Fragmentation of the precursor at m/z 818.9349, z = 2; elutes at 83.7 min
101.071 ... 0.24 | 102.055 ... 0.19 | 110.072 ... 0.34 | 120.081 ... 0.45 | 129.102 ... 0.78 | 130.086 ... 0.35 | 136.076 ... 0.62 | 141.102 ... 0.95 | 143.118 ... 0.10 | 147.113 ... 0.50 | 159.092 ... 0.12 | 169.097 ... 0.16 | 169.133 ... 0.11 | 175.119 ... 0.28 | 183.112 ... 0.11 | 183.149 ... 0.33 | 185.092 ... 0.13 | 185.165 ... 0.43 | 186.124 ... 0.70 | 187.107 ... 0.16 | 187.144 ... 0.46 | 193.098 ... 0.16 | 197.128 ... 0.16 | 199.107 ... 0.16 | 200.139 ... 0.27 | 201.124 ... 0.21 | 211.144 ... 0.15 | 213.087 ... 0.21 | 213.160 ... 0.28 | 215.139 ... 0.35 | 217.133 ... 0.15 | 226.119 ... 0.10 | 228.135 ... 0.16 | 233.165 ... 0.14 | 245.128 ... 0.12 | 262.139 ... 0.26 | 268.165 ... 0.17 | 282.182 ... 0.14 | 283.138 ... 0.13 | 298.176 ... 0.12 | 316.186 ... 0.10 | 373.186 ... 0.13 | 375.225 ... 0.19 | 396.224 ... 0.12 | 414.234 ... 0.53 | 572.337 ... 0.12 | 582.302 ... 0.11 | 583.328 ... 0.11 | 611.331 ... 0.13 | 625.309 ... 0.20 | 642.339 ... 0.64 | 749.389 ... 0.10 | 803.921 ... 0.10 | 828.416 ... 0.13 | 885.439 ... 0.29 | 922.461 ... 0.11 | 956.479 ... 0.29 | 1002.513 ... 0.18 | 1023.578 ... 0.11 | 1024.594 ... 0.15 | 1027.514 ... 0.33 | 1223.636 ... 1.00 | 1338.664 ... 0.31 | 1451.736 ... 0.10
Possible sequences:
  [Carbamidomethyl]-KLDPVAAGWPPC[Carbamidomethyl]LR: 0.55
  K[Carbamidomethyl]LDPVAAGWPPC[Carbamidomethyl]LR: 0.35
The peaks do not settle the modification site.
Measured neutral mass: 1635.855 Da
What each peak is (first sequence):
101.071 ... 0.24 unknown | 102.055 ... 0.19 unknown | 110.072 ... 0.34 unknown | 120.081 ... 0.45 unknown | 129.102 ... 0.78 unknown | 130.086 ... 0.35 unknown | 136.076 ... 0.62 unknown | 141.102 ... 0.95 unknown | 143.118 ... 0.10 unknown | 147.113 ... 0.50 unknown | 159.092 ... 0.12 W immonium | 169.097 ... 0.16 unknown | 169.133 ... 0.11 unknown | 175.119 ... 0.28 y1 | 183.112 ... 0.11 unknown | 183.149 ... 0.33 unknown | 185.092 ... 0.13 unknown | 185.165 ... 0.43 unknown | 186.124 ... 0.70 b1 | 187.107 ... 0.16 unknown | 187.144 ... 0.46 unknown | 193.098 ... 0.16 unknown | 197.128 ... 0.16 unknown | 199.107 ... 0.16 unknown | 200.139 ... 0.27 unknown | 201.124 ... 0.21 unknown | 211.144 ... 0.15 unknown | 213.087 ... 0.21 unknown | 213.160 ... 0.28 unknown | 215.139 ... 0.35 unknown | 217.133 ... 0.15 unknown | 226.119 ... 0.10 unknown | 228.135 ... 0.16 unknown | 233.165 ... 0.14 unknown | 245.128 ... 0.12 unknown | 262.139 ... 0.26 unknown | 268.165 ... 0.17 PVA internal | 282.182 ... 0.14 b2-NH3 | 283.138 ... 0.13 unknown | 298.176 ... 0.12 unknown | 316.186 ... 0.10 unknown | 373.186 ... 0.13 unknown | 375.225 ... 0.19 unknown | 396.224 ... 0.12 b3-H2O | 414.234 ... 0.53 b3 | 572.337 ... 0.12 unknown | 582.302 ... 0.11 PVAAGW internal | 583.328 ... 0.11 unknown | 611.331 ... 0.13 unknown | 625.309 ... 0.20 y5-NH3 | 642.339 ... 0.64 y5 | 749.389 ... 0.10 unknown | 803.921 ... 0.10 unknown | 828.416 ... 0.13 y6 | 885.439 ... 0.29 y7 | 922.461 ... 0.11 unknown | 956.479 ... 0.29 y8 | 1002.513 ... 0.18 unknown | 1023.578 ... 0.11 unknown | 1024.594 ... 0.15 unknown | 1027.514 ... 0.33 y9 | 1223.636 ... 1.00 y11 | 1338.664 ... 0.31 y12 | 1451.736 ... 0.10 y13

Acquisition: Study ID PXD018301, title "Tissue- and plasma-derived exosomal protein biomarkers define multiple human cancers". Species listed for the study: Homo sapiens and Mus musculus. The study profiles the proteome of exosomes and exomeres from cancer cell lines, tissue explants, plasma and other bodily fluids to find pan-exosome markers and cancer-specific exosomal protein biomarkers. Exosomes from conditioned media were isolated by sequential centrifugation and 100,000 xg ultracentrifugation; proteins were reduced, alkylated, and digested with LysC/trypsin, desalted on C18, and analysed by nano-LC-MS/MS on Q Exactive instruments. Peptides were produced with trypsin as the protease. The fragmentation method was HCD.